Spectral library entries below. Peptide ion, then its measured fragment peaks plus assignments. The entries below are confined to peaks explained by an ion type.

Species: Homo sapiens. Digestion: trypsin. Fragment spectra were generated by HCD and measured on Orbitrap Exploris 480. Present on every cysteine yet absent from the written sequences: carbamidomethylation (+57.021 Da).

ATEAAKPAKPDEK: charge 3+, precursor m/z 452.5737
129.101 100 y1-H2O
130.086 9 y1-NH3
145.096 16 a2
147.112 22 y1
155.080 6 b2-H2O
173.091 12 b2
258.144 12 y2-H2O
276.154 13 y2
297.190 5 int AKP
488.230 13 y4
527.796 7 y10++
592.315 6 y11++
784.414 24 y7
Est. probability: 99%

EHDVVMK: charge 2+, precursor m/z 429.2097
110.070 21 H immonium
129.101 100 y1-H2O
130.086 32 y1-NH3
147.112 50 y1
215.101 7 int DV
249.096 17 b2-H2O
267.108 14 b2
278.152 17 y2
364.123 24 b3-H2O
364.689 16 y6++
382.133 11 b3
420.207 12 prec-H2O++
463.190 29 b4-H2O
481.200 16 b4
562.260 8 b5-H2O
580.270 7 b5
591.314 10 y5
Est. probability: 99%

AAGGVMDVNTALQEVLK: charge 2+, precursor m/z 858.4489
115.086 16 a2
129.102 19 y1-H2O
143.081 19 b2
147.112 20 y1
186.087 13 int AGG
186.122 14 int VN-CO
214.118 33 int VN
229.129 17 a4
247.073 14 int MD
257.123 100 b4
260.195 22 y2
285.154 44 int AGGV
328.196 91 a5
346.141 10 int VMD
356.191 51 b5
357.178 13 int QEV
359.264 15 y3
488.306 25 y4
599.338 11 y5-NH3
602.257 14 b7
616.365 30 y5
729.448 33 y6
800.484 32 y7
901.531 35 y8
998.551 16 y9-NH3
1015.571 82 y9
1114.643 46 y10
1212.641 12 y11-NH3
1229.667 76 y11
1343.689 10 y12-NH3
1360.708 90 y12
Est. probability: 99%